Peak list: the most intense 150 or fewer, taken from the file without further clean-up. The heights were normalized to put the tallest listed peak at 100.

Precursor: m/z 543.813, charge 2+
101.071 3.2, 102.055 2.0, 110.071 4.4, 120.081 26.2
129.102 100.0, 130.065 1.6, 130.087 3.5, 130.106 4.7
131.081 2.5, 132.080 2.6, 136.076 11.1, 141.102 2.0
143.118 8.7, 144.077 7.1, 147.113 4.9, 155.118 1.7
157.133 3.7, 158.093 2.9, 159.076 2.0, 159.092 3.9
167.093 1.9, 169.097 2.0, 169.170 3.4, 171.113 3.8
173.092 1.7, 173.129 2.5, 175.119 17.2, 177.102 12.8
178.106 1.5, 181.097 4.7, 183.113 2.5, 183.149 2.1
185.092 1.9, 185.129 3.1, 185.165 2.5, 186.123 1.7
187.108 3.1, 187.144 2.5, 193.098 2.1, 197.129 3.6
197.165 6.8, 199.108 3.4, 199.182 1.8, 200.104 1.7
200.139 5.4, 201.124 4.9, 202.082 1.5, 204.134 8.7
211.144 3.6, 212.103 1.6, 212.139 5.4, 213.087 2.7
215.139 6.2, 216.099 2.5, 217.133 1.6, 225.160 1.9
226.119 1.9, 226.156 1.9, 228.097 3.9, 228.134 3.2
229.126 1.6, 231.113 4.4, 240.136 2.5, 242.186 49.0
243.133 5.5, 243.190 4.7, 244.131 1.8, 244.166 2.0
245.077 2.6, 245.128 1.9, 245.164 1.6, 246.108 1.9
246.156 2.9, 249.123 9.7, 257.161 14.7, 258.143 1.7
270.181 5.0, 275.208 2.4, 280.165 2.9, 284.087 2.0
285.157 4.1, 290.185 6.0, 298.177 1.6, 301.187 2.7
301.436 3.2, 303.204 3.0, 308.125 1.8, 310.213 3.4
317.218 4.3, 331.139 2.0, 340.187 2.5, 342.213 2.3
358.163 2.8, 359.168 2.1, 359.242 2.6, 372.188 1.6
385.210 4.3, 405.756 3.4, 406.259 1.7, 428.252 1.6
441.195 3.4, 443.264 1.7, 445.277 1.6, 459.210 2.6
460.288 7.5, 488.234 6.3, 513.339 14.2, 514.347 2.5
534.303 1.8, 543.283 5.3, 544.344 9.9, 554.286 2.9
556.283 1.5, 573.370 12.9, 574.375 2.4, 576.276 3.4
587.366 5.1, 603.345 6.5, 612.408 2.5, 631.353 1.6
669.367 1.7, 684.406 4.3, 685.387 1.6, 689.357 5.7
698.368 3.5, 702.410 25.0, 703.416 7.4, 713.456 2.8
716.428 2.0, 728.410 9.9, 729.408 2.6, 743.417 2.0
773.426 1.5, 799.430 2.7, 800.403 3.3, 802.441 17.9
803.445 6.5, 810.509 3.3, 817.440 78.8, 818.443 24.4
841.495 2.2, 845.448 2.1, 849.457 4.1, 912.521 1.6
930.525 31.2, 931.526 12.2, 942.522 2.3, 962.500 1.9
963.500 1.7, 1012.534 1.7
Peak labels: E immonium = 102.055, a1 = 129.102, a1 iso1 = 130.106, LA-CO internal = 157.133, y1-NH3 = 158.093, y1 = 175.119, LA internal = 185.129, LT-CO internal = 187.144, LT-H2O internal = 197.129, LT internal = 215.139, y2-NH3 = 229.126, a2 = 242.186, EL internal = 243.133, a2 iso1 = 243.190, DE internal = 245.077, y2 = 246.156, b2 = 270.181, y3-NH3 = 342.213, LDE internal = 358.163, y3 = 359.242, b3 = 385.210, y4-NH3 = 443.264, DELT internal = 459.210, y4 = 460.288, y5 = 573.370, y5 iso1 = 574.375, y6-H2O = 684.406, y6-NH3 = 685.387, y6 = 702.410, y6 iso1 = 703.416, y7-H2O = 799.430, y7 = 817.440, y7 iso1 = 818.443, y8 = 930.525, y8 iso1 = 931.526
Proposed sequence: [+57.0215]-VLDELTLAR (0.85)
Modifications: carbamidomethylation on the N-terminus
Molecular formula: C47H83N13O16
Calculated monoisotopic mass: 1085.6081 Da
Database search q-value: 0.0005
Order taken from the database: none

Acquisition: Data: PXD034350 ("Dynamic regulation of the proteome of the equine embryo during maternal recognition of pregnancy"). Sample origin: Equus caballus. Recorded for this sample: material: embryo (conceptus). Proteolysis: trypsin. The mass spectrometer used was Q Exactive HF, with HCD as the fragmentation method.